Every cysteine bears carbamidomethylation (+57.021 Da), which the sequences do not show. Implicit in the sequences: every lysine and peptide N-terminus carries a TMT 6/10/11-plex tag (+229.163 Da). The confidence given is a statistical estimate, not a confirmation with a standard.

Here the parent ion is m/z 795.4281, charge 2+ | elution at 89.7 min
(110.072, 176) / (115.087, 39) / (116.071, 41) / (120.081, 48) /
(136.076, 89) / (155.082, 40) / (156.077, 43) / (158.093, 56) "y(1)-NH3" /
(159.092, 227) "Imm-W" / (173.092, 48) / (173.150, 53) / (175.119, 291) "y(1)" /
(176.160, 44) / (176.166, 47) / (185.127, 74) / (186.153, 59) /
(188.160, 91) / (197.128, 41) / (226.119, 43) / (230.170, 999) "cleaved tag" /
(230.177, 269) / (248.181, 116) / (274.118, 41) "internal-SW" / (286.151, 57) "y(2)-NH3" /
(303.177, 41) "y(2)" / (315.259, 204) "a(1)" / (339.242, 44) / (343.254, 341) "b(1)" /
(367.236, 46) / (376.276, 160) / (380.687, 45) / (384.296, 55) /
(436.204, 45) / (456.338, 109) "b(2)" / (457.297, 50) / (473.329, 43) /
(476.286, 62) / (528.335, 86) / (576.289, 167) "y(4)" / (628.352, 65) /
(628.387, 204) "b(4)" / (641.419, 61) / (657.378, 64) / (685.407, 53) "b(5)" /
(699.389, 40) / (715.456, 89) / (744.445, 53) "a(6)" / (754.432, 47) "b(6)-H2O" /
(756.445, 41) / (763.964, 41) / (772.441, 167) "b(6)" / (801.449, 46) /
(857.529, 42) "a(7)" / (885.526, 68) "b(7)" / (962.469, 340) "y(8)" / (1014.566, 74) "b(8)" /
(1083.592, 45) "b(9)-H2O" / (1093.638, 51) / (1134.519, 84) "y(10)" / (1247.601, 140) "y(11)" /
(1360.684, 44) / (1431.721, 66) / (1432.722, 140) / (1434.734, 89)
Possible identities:
1. LLGDGSLESWQR: 0.99
Formula: C67[13C]4H113N18[15N]O22 | Monoisotopic mass: 1588.8412 Da | Precursor mass error: +0.3 ppm | Explained intensity: 58% | Cleavages seen: 9 of 11 | Neutral mass: 1588.842 Da

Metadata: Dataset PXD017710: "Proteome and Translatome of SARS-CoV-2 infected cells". Taxon: Homo sapiens. The sample: run type: fraction series; material: cells; fraction: 5. enzyme=trypsin. Instrument used: Q Exactive HF. Fragmentation used: HCD.